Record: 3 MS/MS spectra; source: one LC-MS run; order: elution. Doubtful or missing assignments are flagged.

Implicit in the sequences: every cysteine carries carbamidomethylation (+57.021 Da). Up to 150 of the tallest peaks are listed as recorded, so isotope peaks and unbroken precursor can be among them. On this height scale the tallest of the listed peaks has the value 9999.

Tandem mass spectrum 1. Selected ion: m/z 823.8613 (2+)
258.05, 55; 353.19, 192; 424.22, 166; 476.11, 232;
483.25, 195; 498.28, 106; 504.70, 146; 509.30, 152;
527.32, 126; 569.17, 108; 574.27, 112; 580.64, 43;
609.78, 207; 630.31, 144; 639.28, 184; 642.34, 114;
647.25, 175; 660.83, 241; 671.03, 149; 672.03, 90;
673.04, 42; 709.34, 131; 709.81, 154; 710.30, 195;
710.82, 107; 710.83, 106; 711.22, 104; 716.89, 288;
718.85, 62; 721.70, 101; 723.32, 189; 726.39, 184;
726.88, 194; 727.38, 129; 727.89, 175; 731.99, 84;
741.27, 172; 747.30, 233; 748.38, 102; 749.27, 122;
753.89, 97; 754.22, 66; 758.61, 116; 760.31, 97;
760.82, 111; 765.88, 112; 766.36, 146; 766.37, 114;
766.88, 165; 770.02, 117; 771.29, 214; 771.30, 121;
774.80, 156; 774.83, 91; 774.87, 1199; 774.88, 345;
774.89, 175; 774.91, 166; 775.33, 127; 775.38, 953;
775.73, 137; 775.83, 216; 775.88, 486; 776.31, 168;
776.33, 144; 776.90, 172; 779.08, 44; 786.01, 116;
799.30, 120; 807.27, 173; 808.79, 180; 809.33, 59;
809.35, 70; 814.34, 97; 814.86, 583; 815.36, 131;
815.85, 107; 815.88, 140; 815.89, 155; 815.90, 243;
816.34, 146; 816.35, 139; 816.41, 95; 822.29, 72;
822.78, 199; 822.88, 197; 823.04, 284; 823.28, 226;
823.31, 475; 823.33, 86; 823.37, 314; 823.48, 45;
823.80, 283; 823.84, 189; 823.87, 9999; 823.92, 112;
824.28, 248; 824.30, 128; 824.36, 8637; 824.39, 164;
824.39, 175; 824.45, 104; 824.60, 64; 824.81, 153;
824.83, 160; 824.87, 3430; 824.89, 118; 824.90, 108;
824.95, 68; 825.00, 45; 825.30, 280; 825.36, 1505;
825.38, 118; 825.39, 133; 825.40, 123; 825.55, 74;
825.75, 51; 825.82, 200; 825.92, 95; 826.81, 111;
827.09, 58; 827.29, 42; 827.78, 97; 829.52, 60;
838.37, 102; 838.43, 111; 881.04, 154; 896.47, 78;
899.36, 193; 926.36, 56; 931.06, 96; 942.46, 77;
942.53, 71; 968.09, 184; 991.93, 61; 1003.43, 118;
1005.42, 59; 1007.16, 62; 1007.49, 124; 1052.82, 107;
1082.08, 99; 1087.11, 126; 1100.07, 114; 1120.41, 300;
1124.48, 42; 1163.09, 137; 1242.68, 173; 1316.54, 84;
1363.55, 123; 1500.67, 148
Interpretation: IDGKLDS(ph)PSRS(ph)PSK (prob. 60%) / IDGKLDS(ph)PS(ph)RSPSK (prob. 15%) / IDGKLDS(ph)PSRSPS(ph)K (prob. 5%)
The fragments leave the site open.
Labelled peaks, assuming the first: y7 = 838.37, y9 = 1120.41, y12++ = 709.81, b5 = 527.32, b6 = 642.34, b7 = 809.35, b11 = 1316.54, y6-H2O = 723.32, y12-H3PO4++ = 660.83, b5-H2O = 509.30, b11-H3PO4++ = 609.78, precursor-H3PO4++ = 774.88, precursor-H2O++ = 814.86, precursor++ = 823.87, precursor-H2O++ isotope = 815.36

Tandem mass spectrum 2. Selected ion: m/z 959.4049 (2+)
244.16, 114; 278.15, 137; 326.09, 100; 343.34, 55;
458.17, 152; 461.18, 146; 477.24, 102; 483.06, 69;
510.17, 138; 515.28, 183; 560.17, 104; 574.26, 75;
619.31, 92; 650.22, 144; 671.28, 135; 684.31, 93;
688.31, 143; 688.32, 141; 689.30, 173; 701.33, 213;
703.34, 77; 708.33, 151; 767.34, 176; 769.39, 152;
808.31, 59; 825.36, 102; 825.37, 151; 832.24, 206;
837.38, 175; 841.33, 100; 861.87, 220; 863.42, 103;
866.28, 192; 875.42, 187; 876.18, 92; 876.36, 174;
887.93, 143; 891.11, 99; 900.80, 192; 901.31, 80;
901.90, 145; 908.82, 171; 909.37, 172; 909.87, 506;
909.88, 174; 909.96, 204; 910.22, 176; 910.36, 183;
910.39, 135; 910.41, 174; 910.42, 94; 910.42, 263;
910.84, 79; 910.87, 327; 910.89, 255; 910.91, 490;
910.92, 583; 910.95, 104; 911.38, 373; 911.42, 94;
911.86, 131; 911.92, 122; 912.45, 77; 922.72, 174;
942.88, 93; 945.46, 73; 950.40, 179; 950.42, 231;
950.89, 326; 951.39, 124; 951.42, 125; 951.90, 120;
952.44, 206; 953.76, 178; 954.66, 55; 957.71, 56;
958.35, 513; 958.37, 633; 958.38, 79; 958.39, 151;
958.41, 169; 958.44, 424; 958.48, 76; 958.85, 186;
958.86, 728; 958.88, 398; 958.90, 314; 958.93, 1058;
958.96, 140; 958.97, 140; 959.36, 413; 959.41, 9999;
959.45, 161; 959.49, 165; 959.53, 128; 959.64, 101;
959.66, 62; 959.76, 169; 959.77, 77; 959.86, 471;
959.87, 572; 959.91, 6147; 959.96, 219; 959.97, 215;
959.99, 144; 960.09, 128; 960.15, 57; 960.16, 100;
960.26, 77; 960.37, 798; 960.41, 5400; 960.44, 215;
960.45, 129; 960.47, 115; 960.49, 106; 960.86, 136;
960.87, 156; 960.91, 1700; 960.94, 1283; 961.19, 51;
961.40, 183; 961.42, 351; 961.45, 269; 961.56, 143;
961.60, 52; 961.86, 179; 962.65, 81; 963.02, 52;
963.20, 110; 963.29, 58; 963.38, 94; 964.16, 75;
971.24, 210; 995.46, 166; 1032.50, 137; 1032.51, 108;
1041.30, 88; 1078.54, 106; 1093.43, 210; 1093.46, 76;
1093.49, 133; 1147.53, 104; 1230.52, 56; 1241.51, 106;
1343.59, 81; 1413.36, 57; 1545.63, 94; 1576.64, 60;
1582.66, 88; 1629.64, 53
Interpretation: NSCNVLHPQS(ph)PNNSNR (prob. 90%)
Labelled peaks: y6 = 701.33, y9 = 1093.43, y10 = 1230.52, y11 = 1343.59, b6 = 688.31, b7 = 825.37, b14 = 1629.64, y6-NH3 = 684.31, y9-H3PO4 = 995.46, b6-NH3 = 671.28, precursor-H3PO4++ = 910.42, precursor-H2O++ = 950.40, precursor-NH3++ = 950.89, precursor++ = 959.41, precursor-NH3++ isotope = 951.39

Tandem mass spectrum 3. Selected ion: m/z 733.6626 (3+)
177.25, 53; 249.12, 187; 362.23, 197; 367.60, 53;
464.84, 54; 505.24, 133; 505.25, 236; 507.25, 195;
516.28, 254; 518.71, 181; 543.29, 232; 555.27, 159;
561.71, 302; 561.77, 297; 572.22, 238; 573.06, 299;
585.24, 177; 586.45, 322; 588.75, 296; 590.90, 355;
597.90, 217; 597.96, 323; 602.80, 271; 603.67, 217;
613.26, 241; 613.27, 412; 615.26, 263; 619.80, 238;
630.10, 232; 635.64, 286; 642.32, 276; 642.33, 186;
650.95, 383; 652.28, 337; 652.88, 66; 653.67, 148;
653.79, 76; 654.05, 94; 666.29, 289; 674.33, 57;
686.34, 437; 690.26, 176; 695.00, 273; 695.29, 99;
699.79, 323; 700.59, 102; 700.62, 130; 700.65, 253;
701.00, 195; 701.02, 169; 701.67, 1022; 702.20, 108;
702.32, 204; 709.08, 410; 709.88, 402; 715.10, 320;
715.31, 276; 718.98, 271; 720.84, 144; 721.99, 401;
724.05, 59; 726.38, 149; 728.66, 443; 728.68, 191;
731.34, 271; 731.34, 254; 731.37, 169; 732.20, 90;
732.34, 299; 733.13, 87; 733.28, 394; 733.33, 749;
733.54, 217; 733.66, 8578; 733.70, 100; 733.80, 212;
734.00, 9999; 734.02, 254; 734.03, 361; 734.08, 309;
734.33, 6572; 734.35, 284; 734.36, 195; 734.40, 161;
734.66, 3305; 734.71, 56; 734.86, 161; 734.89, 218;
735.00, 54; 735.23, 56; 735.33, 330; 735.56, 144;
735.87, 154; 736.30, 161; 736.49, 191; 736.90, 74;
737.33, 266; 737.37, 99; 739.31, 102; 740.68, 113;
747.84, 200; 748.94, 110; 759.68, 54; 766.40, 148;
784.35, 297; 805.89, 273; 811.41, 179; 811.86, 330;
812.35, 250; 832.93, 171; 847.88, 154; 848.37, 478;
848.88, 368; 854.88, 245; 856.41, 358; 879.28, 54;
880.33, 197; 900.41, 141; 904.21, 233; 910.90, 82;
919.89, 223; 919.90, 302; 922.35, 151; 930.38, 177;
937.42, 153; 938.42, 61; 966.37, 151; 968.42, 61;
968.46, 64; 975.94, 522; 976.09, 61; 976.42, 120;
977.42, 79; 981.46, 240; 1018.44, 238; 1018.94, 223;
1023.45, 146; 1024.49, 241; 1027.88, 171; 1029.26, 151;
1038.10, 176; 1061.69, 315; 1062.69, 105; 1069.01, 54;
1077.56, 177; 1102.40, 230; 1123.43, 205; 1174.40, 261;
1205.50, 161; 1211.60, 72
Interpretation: TFLESKEELSHS(ph)PEPCTK (prob. 75%) / TFLESKEELS(ph)HSPEPCTK (prob. 10%)
The fragments leave the site open.
Labelled peaks, assuming the first: y4 = 505.24, y6 = 731.34, y9++ = 561.71, y14++ = 854.88, y16++ = 975.94, b2 = 249.12, b9 = 1077.56, b14++ = 847.88, b16++ = 976.42, y7-H2O = 880.33, y8-H3PO4 = 937.42, y14-H3PO4++ = 805.89, y15-NH3++ = 910.90, b11-H2O++ = 642.32, b17-NH3++ = 1018.44, precursor-H3PO4+++ = 701.00, y8-H3PO4 isotope = 938.42, b17-NH3++ isotope = 1018.94

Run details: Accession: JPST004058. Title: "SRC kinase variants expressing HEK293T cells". The sample derives from Homo sapiens. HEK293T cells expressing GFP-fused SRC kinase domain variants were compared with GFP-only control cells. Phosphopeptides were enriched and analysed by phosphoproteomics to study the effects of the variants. Sample conditions: strain: HEK293T; material: cell lysate; extract: TiO2 phosphopeptide enrichment; genotype: GFP only (control). Cleavage enzyme: trypsin.